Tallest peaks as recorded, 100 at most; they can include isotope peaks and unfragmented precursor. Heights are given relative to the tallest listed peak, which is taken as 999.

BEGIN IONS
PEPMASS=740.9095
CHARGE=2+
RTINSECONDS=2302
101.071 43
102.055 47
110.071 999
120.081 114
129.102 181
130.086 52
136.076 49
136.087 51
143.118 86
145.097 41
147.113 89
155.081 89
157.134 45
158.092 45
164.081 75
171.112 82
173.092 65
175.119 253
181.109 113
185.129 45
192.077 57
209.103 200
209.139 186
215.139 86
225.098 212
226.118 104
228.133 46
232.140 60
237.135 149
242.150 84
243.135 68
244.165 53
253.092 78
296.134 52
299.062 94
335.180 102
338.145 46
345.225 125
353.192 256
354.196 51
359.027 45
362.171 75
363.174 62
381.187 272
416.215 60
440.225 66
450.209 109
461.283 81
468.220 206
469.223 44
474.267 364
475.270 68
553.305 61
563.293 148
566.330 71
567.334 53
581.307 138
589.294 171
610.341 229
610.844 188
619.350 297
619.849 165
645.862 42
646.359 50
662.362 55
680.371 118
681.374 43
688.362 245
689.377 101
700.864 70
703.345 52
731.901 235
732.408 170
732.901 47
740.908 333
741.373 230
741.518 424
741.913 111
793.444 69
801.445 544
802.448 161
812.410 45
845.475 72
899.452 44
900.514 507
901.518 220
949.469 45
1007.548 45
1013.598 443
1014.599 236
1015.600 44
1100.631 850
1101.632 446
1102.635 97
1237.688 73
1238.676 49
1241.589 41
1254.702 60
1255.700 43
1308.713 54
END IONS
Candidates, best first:
1. ATAHSLVLVDELGR (0.99)
Monoisotopic mass: 1479.8045 Da
Mass error: -0.1 ppm
Share of listed intensity explained: 74%
Bond coverage: 12 of 13
Species: Homo sapiens
Observed mass: 1479.804 Da
Order not fixed by the main ion series: A1-T2
Annotation:
- 102.055: E immonium
- 110.071: H immonium
- 143.118: internal-LG-CO
- 145.097: a2
- 155.081: b2-H2O
- 158.092: y1-NH3
- 171.112: internal-LG
- 173.092: b2
- 175.119: y1
- 181.109: internal-AH-CO
- 209.103: internal-AH
- 215.139: internal-EL-CO
- 225.098: internal-HS
- 226.118: b3-H2O
- 232.140: y2
- 243.135: internal-EL
- 296.134: internal-AHS
- 345.225: y3
- 353.192: a4
- 354.196: a4 isotope
- 381.187: b4
- 440.225: a5
- 450.209: b5-H2O
- 468.220: b5
- 469.223: b5 isotope
- 474.267: y4
- 475.270: y4 isotope
- 553.305: a6
- 563.293: b6-H2O
- 581.307: b6
- 589.294: y5
- 610.341: y11-H2O++
- 610.844: y11-H2O++ isotope
- 619.350: y11++
- 619.849: y11++ isotope
- 645.862: y12-H2O++
- 646.359: y12-NH3++
- 662.362: b7-H2O
- 680.371: b7
- 681.374: b7 isotope
- 688.362: y6
- 731.901: parent-H2O++
- 732.408: parent-H2O++ isotope
- 740.908: parent++
- 801.445: y7
- 802.448: y7 isotope
- 900.514: y8
- 901.518: y8 isotope
- 1007.548: b10
- 1013.598: y9
- 1014.599: y9 isotope
- 1015.600: y9 2nd isotope
- 1100.631: y10
- 1101.632: y10 isotope
- 1102.635: y10 2nd isotope
- 1237.688: y11

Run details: The sample originates from Homo sapiens. Sample details: run type: fraction series; strain: HCCLM3; material: cells; health: hepatocellular carcinoma; method: Q Exactive, data-dependent LC-MS/MS. Tandem mass spectra were obtained by HCD.